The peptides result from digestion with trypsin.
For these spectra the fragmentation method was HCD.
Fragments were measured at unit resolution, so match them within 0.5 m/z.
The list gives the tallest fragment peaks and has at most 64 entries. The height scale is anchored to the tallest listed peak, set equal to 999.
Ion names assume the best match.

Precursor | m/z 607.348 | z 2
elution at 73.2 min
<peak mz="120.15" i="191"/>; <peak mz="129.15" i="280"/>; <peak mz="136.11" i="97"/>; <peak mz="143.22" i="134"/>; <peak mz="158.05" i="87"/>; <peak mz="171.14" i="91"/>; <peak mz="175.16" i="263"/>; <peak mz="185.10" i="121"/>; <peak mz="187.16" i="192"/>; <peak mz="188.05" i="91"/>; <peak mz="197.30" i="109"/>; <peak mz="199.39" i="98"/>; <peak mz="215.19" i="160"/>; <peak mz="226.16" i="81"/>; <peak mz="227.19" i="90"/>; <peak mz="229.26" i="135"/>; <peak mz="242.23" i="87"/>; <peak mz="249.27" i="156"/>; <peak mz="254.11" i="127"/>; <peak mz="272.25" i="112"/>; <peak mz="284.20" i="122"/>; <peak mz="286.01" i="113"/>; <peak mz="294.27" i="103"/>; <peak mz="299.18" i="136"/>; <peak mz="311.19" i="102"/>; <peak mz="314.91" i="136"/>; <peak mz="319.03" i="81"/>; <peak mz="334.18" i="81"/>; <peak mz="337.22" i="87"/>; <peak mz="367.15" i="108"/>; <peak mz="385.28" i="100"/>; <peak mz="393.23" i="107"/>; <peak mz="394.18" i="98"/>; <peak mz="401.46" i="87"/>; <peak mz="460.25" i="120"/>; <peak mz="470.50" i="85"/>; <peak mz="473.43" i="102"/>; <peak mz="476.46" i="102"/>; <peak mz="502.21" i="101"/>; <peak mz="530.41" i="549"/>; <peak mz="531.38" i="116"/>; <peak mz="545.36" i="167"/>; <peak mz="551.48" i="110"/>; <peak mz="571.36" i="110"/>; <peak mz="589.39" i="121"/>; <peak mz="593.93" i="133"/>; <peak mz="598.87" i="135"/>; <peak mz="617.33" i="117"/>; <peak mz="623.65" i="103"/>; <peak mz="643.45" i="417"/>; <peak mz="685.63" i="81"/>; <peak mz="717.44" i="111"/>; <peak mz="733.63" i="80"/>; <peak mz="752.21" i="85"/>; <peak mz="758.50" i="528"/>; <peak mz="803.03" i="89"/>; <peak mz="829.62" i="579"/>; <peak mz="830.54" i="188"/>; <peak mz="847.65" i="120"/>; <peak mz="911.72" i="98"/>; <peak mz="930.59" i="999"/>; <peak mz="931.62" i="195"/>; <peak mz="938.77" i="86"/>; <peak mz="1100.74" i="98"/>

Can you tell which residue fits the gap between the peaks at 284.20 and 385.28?
That is a gap of 101.08, so it matches threonine (T) (residue mass 101.05).

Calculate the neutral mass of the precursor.
The neutral mass is 1212.681 Da, from (m/z − 1.00728) × 2.

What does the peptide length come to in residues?
12 residues long.

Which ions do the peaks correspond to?
175.16 = y1 +R, 473.43 = y4 +GLQ, 530.41 = y5 +G, 643.45 = y6 +L, 758.50 = y7 +D, 829.62 = y8 +A, 930.59 = y9 +T, 1100.74 = y11 +GI, 171.14 = b2 +LG, 284.20 = b3 +I, 385.28 = b4 +T, 571.36 = b6 +AD, 911.72 = b10, 143.22 = a2, 531.38 = y5 iso1, 830.54 = y8 iso1, 931.62 = y9 iso1

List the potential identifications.
LGITADLGGLQR
Confidence: firm

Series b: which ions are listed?
b2, b3, b4, b6 and b10.